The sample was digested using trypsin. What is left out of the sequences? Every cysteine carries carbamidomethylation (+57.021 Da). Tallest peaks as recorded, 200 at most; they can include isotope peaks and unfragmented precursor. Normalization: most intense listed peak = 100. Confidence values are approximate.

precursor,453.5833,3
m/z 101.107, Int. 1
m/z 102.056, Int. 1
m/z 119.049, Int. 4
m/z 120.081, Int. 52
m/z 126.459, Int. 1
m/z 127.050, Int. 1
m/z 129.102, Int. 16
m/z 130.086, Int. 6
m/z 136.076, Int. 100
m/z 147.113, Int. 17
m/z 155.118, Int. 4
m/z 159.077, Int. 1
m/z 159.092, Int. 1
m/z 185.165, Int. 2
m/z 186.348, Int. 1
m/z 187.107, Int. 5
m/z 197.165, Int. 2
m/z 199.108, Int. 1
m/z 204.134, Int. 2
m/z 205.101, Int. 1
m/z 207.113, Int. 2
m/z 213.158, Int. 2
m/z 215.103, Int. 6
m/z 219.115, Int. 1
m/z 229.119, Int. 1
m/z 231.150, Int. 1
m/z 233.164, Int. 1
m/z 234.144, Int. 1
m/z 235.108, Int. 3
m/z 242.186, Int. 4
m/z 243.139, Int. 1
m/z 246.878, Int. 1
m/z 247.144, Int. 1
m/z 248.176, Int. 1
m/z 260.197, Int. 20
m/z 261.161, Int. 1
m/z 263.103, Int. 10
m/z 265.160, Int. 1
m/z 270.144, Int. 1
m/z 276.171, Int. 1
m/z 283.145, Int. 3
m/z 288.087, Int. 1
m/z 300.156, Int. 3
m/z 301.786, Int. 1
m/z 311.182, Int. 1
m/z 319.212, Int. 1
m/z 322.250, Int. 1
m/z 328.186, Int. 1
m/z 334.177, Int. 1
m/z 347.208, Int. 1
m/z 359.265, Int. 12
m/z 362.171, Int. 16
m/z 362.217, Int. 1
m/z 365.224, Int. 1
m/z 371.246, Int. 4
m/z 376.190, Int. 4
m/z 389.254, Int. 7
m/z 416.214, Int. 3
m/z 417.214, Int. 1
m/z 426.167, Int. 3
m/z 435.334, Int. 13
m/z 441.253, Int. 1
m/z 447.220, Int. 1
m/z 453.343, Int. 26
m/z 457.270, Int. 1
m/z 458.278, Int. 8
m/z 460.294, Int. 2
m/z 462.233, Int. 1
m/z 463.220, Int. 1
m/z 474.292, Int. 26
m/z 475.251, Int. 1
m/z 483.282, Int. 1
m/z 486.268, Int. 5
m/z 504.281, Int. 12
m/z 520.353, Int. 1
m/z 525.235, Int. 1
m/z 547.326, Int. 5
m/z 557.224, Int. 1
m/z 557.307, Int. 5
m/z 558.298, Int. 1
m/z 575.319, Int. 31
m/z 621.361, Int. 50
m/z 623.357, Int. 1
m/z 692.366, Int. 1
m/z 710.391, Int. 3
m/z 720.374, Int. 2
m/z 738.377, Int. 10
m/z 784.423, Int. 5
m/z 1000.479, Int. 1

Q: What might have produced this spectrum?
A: KFLDAYFDVLK
Assignment confidence: high

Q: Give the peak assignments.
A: y1 = 147.113 | y2 = 260.197 | y3 = 359.265 | y4 = 474.292 | y5 = 621.361 | y5^2 = 311.182 | y6 = 784.423 | b2 = 276.171 | b3 = 389.254 | b4 = 504.281 | b5 = 575.319 | b6 = 738.377 | b8 = 1000.479 | y1-H2O = 129.102 | y1-NH3 = 130.086 | y2-H2O = 242.186 | y4-NH3 = 457.270 | b3-H2O = 371.246 | b4-H2O = 486.268 | b5-H2O = 557.307 | b6-H2O = 720.374 | a1 = 101.107 | a2 = 248.176 | a5 = 547.326 | a6 = 710.391 | internal-VL-CO = 185.165 | internal-DV-CO = 187.107 | internal-AY-CO = 207.113 | internal-VL = 213.158 | internal-DV = 215.103 | internal-LD = 229.119 | internal-FL-CO = 233.164 | internal-AY = 235.108 | internal-FL = 261.161 | internal-FD = 263.103 | internal-LDA = 300.156 | internal-DVL = 328.186 | internal-FDV = 362.171 | internal-YFD = 426.167 | internal-FLDA = 447.220 | internal-LDAY = 463.220 | internal-FDVL = 475.251 | internal-YFDV = 525.235 | imm F = 120.081 | imm Y = 136.076

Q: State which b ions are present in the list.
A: b2, b3, b4, b5, b6 and b8.

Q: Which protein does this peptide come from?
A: alpha-glucosidase (SMACR_08406, A0A8S8ZKS2), residues 763 to 773.